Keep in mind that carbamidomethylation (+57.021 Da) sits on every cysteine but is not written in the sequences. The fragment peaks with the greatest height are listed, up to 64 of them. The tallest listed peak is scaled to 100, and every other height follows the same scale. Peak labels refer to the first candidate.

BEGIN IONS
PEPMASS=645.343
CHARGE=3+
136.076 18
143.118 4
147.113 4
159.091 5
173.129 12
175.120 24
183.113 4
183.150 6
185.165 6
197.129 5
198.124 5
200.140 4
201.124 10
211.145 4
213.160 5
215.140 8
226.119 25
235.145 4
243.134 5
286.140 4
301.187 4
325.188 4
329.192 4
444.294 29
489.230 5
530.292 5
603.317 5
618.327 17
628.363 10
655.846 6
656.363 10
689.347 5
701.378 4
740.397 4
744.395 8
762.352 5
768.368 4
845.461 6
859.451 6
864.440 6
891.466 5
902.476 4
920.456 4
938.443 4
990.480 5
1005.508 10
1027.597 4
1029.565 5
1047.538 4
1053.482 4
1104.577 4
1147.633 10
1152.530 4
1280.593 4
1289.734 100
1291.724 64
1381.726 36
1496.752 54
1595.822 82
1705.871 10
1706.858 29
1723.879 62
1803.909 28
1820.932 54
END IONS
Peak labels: 175.120: y1, 444.294: y4, 1147.633: y10, 655.846: y11^2, 1381.726: y12, 1496.752: y13, 1595.822: y14, 1723.879: y15, 1820.932: y16, 211.145: b2, 1705.871: y15-18, 1706.858: y15-17, 1803.909: y16-17, 183.150: a2, 198.124: int. PQ-28, 226.119: int. PQ, 286.140: int. VDA, 325.188: int. PQV, 136.076: immonium Y
Best hit: IPQVDAYTYARPDVGLR
Confidence: 0.99
Next best: n/a
Chemical formula: C87H136N24O26
Calculated mass: 1933.0058 Da
Cleavages seen: 9 of 16
Source protein: Secreted protein (SRIMR7_30095, A0ABY3Z7W2)
Residues: 153-169

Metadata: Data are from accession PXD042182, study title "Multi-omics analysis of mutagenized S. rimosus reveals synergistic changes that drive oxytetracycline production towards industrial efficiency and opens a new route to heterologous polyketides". organism=Streptomyces rimosus subsp. rimosus. Sample conditions: material: cells. Proteolysis was carried out with trypsin. Instrument = Q Exactive HF. These are deconvoluted peaks, so an ion of higher charge, the precursor included, can appear at its 1+ m/z.